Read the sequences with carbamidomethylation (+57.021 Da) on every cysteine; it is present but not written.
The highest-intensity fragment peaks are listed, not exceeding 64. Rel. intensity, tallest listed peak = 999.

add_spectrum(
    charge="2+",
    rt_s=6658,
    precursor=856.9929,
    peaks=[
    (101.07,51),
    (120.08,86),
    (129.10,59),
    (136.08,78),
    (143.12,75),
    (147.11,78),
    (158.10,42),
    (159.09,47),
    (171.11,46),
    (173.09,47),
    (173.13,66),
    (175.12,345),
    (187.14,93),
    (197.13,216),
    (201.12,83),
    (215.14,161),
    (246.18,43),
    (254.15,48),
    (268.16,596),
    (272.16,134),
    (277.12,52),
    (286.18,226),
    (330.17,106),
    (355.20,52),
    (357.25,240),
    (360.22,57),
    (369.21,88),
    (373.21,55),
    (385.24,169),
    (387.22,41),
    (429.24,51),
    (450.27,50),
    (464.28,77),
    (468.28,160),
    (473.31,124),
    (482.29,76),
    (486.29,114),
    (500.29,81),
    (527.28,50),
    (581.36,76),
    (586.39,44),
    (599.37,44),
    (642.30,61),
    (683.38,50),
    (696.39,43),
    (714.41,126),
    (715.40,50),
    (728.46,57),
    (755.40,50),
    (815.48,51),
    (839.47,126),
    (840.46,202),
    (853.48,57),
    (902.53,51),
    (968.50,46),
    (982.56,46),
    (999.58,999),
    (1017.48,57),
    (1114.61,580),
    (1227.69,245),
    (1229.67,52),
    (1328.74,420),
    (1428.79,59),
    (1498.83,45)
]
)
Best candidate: LTAVTLDPSSAAILNVK
Confidence: 99%
Modified residues: none; Monoisotopic mass: 1711.9720 Da; Matched intensity: 74%; Bond coverage: 13 of 16; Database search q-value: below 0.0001; Order not fixed by the main ion series: L1-T2
Fragment ions: 147.11 -> y1 +K | 246.18 -> y2 +V | 360.22 -> y3 +N | 473.31 -> y4 +L | 586.39 -> y5 +I | 728.46 -> y7 +AA | 902.53 -> y9 +SS | 999.58 -> y10 +P | 500.29 -> y10++ | 1114.61 -> y11 +D | 1227.69 -> y12 +L | 1328.74 -> y13 +T | 1498.83 -> y15 +AV | 215.14 -> b2 +LT | 286.18 -> b3 +A | 385.24 -> b4 +V | 486.29 -> b5 +T | 599.37 -> b6 +L | 714.41 -> b7 +D | 129.10 -> y1-H2O | 982.56 -> y10-NH3 | 197.13 -> b2-H2O | 268.16 -> b3-H2O | 468.28 -> b5-H2O | 581.36 -> b6-H2O | 696.39 -> b7-H2O | 187.14 -> a2 | 357.25 -> a4 | 143.12 -> internal AV-CO | 171.11 -> internal AV | 173.09 -> internal TA | 173.13 -> internal VT-CO | 201.12 -> internal VT | 254.15 -> internal TAV-H2O | 272.16 -> internal TAV | 330.17 -> internal TLD | 527.28 -> internal PSSAAI

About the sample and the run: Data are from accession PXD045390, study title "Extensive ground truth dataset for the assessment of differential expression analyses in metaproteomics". Proteins were cut into peptides with trypsin. Recorded with HCD fragmentation (instrument: Orbitrap Exploris 480).